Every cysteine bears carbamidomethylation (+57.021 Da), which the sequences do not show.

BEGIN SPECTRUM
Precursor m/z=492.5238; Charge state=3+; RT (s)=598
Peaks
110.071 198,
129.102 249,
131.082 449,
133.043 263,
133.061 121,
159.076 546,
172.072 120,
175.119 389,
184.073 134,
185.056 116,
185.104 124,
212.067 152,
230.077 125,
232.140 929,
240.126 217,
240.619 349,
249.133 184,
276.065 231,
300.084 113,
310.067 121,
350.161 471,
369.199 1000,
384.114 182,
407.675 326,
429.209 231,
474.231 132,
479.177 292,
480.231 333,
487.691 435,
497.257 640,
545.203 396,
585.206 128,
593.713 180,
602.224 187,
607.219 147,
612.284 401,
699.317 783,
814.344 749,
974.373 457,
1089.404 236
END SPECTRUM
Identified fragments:
mz,ion
175.119,y1
232.140,y2
369.199,y3
185.104,y3(2+)
497.257,y4
249.133,y4(2+)
612.284,y5
699.317,y6
350.161,y6(2+)
814.344,y7
407.675,y7(2+)
974.373,y8
487.691,y8(2+)
1089.404,y9
545.203,y9(2+)
602.224,y10(2+)
159.076,b2
480.231,y4-17
240.619,y4-17(2+)
479.177,y8-17(2+)
593.713,y10-17(2+)
131.082,a2
172.072,internal-GN
230.077,internal-ND
276.065,internal-DC
110.071,immonium H
133.043,immonium C(cam)
Best match: TGNNDCDSDQHGR
Chance of being right: 0.99
Alternative assignments: none
PTMs: only the fixed ones; Explained intensity: 84%; Cleavages seen: 11 of 12; Protein's organism: Homo sapiens

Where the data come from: The sample was sourced from Homo sapiens. Sample details: clinical group: histologically normal; time: adult; material: ovary; extract: SDS-PAGE gel protein fractionation; method: gel fractionation, LTQ Orbitrap Elite; fraction: 06. The digest was prepared with trypsin. Fragmentation | HCD.